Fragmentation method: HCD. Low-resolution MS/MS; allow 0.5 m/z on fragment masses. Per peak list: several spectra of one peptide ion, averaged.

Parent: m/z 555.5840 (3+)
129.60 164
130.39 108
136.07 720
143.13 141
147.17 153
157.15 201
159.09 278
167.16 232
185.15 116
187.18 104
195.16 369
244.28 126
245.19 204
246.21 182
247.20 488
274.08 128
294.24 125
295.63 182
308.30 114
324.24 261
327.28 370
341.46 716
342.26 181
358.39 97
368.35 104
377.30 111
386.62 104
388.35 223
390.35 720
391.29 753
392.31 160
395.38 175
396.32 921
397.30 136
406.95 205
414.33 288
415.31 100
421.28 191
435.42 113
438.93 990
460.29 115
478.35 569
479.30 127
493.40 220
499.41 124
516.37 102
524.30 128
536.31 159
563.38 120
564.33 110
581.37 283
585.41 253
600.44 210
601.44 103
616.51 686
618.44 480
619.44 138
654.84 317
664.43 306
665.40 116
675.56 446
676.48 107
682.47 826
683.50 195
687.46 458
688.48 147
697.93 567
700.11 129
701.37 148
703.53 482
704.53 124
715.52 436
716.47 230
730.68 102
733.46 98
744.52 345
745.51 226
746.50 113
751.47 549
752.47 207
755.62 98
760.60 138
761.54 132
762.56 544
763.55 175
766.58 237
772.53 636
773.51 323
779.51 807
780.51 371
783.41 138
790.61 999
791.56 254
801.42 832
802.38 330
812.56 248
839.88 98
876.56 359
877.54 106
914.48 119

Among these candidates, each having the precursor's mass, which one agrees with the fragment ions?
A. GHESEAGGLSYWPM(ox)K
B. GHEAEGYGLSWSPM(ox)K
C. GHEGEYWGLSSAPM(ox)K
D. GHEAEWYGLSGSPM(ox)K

B; GHEAEGYGLSWSPM(ox)K. Matched fragment ions of the b and y series: 8 for A, 14 for B, 5 for C and 10 for D.

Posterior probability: 0.99
Identified fragments: y(1) = 147.17; y(2) = 294.24; y(3) = 391.29; y(4) = 478.35; y(5) = 664.43; y(6) = 751.47; b(2) = 195.16; b(3) = 324.24; b(5) = 524.30; b(6) = 581.37; b(8) = 801.42; b(9) = 914.48; y(4)-18 = 460.29; y(6)-18 = 733.46; b(8)-18 = 783.41; a(2) = 167.16; imm(Y) = 136.07; imm(W) = 159.09; y(3) isotope = 392.31; y(4) isotope = 479.30; y(5) isotope = 665.40; y(6) isotope = 752.47; b(8) isotope = 802.38